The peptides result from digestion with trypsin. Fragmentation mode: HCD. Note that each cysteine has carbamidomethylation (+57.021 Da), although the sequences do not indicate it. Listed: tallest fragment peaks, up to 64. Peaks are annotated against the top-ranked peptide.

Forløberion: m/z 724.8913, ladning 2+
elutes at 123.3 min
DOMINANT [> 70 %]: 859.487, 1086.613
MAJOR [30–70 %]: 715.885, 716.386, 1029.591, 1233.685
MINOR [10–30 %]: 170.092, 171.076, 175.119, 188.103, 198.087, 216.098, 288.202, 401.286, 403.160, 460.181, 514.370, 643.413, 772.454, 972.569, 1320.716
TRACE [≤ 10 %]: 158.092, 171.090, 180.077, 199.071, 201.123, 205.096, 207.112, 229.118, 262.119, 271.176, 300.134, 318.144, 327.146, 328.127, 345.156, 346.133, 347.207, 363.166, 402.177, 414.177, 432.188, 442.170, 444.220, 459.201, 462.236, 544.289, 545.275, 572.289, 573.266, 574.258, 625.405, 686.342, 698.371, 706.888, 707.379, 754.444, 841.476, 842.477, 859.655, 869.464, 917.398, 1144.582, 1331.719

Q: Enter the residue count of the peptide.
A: The peptide is 13 residues long.

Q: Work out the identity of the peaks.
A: [(158.092, "y1-NH3"), (175.119, "y1"), (188.103, "a2"), (198.087, "b2-H2O"), (199.071, "b2-NH3"), (201.123, "int. LS"), (205.096, "int. FG"), (216.098, "b2"), (262.119, "int. FGG"), (271.176, "y2-NH3"), (288.202, "y2"), (345.156, "b3-H2O"), (363.166, "b3"), (401.286, "y3"), (402.177, "b4-H2O"), (403.160, "b4-NH3"), (459.201, "b5-H2O"), (460.181, "b5-NH3"), (514.370, "y4"), (573.266, "b6-NH3"), (625.405, "y5-H2O"), (643.413, "y5"), (715.885, "precursor-H2O 2+"), (716.386, "precursor-H2O 2+ 13C"), (754.444, "y6-H2O"), (772.454, "y6"), (841.476, "y7-H2O"), (859.487, "y7"), (917.398, "b9-H2O"), (972.569, "y8"), (1029.591, "y9"), (1086.613, "y10"), (1233.685, "y11"), (1320.716, "y12")]

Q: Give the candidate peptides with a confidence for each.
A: QSFGGLSEEILLR
Conf.: very high, 99%
Close rivals: nothing close